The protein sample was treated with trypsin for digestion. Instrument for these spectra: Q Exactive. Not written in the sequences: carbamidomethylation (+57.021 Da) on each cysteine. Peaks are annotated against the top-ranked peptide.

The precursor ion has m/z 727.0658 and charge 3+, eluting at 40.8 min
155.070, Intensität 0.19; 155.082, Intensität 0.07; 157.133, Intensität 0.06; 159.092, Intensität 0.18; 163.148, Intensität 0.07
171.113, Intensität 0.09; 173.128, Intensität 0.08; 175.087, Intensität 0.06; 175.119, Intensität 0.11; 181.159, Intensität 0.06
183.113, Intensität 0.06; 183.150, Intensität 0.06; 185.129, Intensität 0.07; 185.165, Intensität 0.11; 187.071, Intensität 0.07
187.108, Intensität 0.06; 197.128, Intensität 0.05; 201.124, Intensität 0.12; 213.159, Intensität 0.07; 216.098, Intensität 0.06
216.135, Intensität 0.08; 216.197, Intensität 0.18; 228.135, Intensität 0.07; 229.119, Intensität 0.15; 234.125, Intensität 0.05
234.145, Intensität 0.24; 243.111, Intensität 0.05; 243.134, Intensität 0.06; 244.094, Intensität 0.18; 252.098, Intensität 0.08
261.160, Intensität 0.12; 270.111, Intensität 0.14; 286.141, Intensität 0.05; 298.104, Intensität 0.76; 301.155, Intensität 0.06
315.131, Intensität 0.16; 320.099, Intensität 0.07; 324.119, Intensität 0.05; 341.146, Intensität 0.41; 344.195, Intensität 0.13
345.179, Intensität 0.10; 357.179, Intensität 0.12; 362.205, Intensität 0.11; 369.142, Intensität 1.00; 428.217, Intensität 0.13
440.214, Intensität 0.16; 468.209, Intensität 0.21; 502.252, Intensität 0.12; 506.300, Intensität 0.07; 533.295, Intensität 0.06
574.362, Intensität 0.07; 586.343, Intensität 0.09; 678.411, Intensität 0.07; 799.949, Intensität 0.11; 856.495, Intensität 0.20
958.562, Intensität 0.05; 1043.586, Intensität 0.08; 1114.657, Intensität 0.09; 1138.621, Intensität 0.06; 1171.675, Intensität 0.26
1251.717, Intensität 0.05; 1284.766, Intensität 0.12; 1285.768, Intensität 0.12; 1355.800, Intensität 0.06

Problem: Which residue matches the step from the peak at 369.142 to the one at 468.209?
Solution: Spacing 99.067 -> valine (V), residue mass 99.068.

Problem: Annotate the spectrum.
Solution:
234.15: y2
362.21: y3
574.36: y5
958.56: y8
1114.66: y10
1171.68: y11
586.34: y11^2
1284.77: y12
1355.80: y13
678.41: y13^2
799.95: y15^2
856.50: y16^2
298.10: b3
369.14: b4
468.21: b5
216.14: y2-H2O
344.20: y3-H2O
345.18: y3-NH3
270.11: a3
341.15: a4
440.21: a5
157.13: int(AL-CO)
171.11: int(AV)
185.13: int(AL)
185.17: int(VL-CO)
187.07: int(DA)
201.12: int(LD-CO)
213.16: int(VL)
216.10: int(QS)
228.14: int(VQ)
229.12: int(LD)
244.09: int(DQ)
315.13: int(DQA)
357.18: int(LDQ)
428.22: int(LDQA)
1285.77: y12 13C

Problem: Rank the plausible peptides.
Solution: (-17.03)-QDAAVLDQALGGVLRDLVQSK
Confidence in the match: 99%

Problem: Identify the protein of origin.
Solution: Probable cytosol aminopeptidase (pepA, A0A0K2G6Y2), residues 34 to 54.

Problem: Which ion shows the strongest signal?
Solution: The peak at m/z 369.142 is b4: the first 4 residues (QDAA), charge 1+.

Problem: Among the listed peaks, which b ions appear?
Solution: b3, b4 and b5.

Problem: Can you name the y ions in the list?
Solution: y2, y3, y5, y8, y10, y11, y12, y13, y15 and y16.